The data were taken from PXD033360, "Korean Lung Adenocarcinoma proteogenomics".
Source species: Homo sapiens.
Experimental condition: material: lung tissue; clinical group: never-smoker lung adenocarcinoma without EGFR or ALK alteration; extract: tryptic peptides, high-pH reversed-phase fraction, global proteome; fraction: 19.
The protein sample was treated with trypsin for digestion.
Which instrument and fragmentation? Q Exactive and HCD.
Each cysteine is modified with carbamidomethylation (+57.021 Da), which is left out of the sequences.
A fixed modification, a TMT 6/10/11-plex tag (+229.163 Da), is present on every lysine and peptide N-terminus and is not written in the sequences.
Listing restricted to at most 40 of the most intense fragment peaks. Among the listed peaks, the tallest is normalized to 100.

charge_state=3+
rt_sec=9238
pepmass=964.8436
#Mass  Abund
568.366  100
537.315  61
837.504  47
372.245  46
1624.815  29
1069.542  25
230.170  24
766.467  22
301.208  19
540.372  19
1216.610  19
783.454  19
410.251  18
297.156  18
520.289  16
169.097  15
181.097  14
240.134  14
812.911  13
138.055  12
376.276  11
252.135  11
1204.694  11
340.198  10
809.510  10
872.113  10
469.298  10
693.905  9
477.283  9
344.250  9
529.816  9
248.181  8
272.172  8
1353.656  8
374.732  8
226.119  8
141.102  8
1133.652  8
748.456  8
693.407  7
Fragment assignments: 272.172 is y2, 537.315 is y5, 783.454 is y7, 1069.542 is y10, 1216.610 is y11, 301.208 is b1, 372.245 is b2, 469.298 is b3, 568.366 is b4, 766.467 is b6, 837.504 is b7, 1133.652 is b11, 1204.694 is b12, 520.289 is y5-NH3, 1624.815 is y15-CH4SO, 748.456 is b6-H2O, 344.250 is a2, 540.372 is a4, 809.510 is a7, 141.102 is int. AP-CO, 169.097 is int. AP, 226.119 is int. GAP, 240.134 is int. APA, 297.156 is int. PAAG, 230.170 is intact tag
Possible identities:
1. AAPVPTAPAAGAPLM(+15.99)DFGNDFVPPAPR, probability 0.80
2. AAPVPTAPAAGAP(+15.99)LMDFGNDFVPPAPR, probability 0.10
These differ only in where the modification sits.
From protein: Reticulon-4 (RTN4, Q9NQC3); Location: 65-91; Taxon: Homo sapiens